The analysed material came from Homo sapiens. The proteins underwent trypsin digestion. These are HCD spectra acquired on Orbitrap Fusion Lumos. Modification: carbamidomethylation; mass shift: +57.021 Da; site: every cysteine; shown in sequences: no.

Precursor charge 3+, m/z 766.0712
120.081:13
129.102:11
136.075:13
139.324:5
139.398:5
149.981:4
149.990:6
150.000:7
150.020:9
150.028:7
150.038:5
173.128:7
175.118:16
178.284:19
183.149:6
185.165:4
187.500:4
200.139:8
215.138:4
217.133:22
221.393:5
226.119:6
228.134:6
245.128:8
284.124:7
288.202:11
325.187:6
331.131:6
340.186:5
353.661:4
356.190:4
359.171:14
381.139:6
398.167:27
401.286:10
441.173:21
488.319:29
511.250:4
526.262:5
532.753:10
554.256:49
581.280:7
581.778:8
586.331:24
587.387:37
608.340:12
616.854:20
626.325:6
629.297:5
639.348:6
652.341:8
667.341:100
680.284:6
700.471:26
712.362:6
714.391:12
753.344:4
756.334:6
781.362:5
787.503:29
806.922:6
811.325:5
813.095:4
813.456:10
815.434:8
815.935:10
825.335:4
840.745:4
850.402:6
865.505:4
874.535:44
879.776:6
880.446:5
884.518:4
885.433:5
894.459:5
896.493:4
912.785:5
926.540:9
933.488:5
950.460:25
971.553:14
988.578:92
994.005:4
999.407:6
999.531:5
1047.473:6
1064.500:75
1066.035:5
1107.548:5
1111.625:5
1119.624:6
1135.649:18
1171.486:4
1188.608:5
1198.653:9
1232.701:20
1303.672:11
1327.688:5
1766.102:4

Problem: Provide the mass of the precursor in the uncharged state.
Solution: 2295.192 Da, i.e. (m/z − 1.00728) × 3.

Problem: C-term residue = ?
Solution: R = arginine.

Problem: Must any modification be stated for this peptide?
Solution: None to report.

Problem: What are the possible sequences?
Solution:
* DSTHIIPGENPFNSSLVSLIR, very high

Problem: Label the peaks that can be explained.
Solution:
175.118 y1
288.202 y2
401.286 y3
488.319 y4
587.387 y5
700.471 y6
787.503 y7
874.535 y8
988.578 y9
1135.649 y10
1232.701 y11
616.854 y11^2
815.434 y15^2
441.173 b4
554.256 b5
667.341 b6
950.460 b9
1064.500 b10
532.753 b10^2
581.280 b11^2
971.553 y9-NH3
608.340 y11-NH3^2
806.922 y15-NH3^2
1047.473 b10-NH3
526.262 a5
639.348 a6
217.133 PF-CO internal
245.128 PF internal
284.124 PGE internal
359.171 NPF internal
398.167 PGEN internal
120.081 imm. F
581.778 b11^2 13C
815.935 y15^2 13C

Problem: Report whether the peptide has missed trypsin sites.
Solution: It has none.

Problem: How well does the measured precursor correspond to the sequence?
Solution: The calculated m/z comes out at 766.0692, for an error of +2.6 ppm.

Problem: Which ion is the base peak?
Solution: The peak at m/z 667.341 is b6: the first 6 residues (DSTHII), charge 1+.